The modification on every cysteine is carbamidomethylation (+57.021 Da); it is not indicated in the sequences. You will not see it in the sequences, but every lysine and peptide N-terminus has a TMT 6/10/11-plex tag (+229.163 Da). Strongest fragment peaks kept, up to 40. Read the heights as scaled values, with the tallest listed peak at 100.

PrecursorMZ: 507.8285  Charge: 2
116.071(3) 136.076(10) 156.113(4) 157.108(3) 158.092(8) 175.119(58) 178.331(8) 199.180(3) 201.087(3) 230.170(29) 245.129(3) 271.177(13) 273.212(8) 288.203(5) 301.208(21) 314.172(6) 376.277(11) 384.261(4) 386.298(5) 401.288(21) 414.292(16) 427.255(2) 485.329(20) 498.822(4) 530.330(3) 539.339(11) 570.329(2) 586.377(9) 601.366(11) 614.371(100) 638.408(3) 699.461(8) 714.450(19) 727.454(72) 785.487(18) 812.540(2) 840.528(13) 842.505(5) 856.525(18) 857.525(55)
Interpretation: AIAELIR (prob. 50%) / ALAELLR (prob. 50%)
Neutral mass: 1013.642 Da
Fragment ions (first sequence):
| m/z | ion |
|---|---|
| 175.119 | y1+ |
| 288.203 | y2+ |
| 401.288 | y3+ |
| 530.330 | y4+ |
| 601.366 | y5+ |
| 714.450 | y6+ |
| 301.208 | b1+ |
| 414.292 | b2+ |
| 485.329 | b3+ |
| 614.371 | b4+ |
| 727.454 | b5+ |
| 157.108 | y1-H2O+ |
| 158.092 | y1-NH3+ |
| 271.177 | y2-NH3+ |
| 384.261 | y3-NH3+ |
| 273.212 | a1+ |
| 386.298 | a2+ |
| 586.377 | a4+ |
| 699.461 | a5+ |
| 498.822 | p-H2O++ |
| 201.087 | int AE |
| 314.172 | int IAE |
| 427.255 | int IAEL |
| 230.170 | cleaved tag |

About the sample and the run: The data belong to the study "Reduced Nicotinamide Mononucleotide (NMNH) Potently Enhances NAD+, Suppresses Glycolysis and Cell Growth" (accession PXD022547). Sampled organism(s): Homo sapiens. Sample conditions: material: cultured cells. Protein cleavage by trypsin. Mass spectrometer: Orbitrap Fusion Lumos. Fragmentation method: HCD.